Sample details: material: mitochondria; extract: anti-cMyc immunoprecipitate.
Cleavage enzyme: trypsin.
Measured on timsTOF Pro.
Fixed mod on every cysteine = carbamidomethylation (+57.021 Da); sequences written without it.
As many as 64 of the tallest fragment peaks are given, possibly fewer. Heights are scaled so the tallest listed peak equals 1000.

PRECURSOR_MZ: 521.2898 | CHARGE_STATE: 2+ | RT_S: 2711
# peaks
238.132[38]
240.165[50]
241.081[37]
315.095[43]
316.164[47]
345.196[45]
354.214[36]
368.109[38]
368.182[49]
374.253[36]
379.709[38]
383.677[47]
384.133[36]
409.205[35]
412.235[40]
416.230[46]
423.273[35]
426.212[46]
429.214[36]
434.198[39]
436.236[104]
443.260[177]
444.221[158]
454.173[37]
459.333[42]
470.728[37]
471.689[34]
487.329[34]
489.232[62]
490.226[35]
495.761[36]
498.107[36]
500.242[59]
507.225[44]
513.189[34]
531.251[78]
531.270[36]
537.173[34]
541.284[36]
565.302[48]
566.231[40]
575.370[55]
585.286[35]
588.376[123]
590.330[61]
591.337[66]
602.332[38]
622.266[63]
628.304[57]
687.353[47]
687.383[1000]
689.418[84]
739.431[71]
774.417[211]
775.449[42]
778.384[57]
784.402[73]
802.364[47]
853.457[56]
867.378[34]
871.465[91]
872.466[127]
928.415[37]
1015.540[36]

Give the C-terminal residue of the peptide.
Residue: lysine (K).

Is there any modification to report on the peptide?
The answer is no.

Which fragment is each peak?
443.260: y4 | 590.330: y5 | 687.383: y6 | 774.417: y7 | 871.465: y8 | 436.236: y8^2 | 354.214: y3-H2O | 853.457: y8-H2O | 316.164: internal-PFA | 429.214: internal-PSPF | 444.221: internal-PFAQ | 628.304: internal-PSPFAQ

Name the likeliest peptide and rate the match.
- VAPSPFAQPK (99%)

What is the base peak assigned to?
m/z 687.383 is assigned as y6, that is, the last 6 residues (PFAQPK), charge 1+.